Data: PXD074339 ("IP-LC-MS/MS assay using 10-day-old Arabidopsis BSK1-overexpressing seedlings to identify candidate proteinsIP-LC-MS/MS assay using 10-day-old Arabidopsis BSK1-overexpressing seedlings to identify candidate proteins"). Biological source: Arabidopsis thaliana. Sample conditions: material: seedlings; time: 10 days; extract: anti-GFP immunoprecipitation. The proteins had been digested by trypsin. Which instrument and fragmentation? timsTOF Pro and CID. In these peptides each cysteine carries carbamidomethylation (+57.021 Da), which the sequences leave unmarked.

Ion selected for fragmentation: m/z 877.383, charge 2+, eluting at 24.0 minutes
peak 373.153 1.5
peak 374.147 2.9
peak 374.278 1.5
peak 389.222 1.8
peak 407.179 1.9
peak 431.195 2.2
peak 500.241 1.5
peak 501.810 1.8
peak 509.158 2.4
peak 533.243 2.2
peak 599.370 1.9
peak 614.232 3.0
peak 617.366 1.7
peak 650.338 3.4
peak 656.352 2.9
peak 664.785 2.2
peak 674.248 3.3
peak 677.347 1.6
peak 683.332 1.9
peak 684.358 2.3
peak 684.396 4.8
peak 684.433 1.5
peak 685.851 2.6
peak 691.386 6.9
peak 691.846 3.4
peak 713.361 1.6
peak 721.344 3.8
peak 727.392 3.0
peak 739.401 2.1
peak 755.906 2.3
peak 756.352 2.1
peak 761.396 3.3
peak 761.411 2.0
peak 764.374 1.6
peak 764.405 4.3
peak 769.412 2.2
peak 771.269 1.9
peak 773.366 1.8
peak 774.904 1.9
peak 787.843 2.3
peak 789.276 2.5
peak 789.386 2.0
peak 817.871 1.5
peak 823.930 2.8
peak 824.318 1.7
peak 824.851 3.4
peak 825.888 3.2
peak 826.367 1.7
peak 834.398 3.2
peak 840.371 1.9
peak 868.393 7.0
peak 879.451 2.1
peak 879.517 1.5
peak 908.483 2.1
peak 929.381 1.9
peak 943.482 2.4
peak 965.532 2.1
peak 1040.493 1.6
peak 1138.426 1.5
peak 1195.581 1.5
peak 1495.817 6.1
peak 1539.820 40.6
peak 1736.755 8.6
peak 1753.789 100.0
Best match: GGEEWDDGGAYENVKK
Probability correct: 0.90
Next best: none close
Mods: none
Elemental formula: C75H108N20O29
Monoisotopic mass: 1752.7591 Da
Explained intensity: 41%
Bond coverage: 6 of 15
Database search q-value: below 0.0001
Measured neutral mass: 1752.751 Da
Peaks accounted for: 374.28 = y3 | 617.37 = y5 | 674.25 = b6 | 771.27 = b7-18 | 789.28 = b7 | 840.37 = y15-17^2 | 868.39 = p-18^2 | 908.48 = y8 | 1195.58 = y11 | 1753.79 = p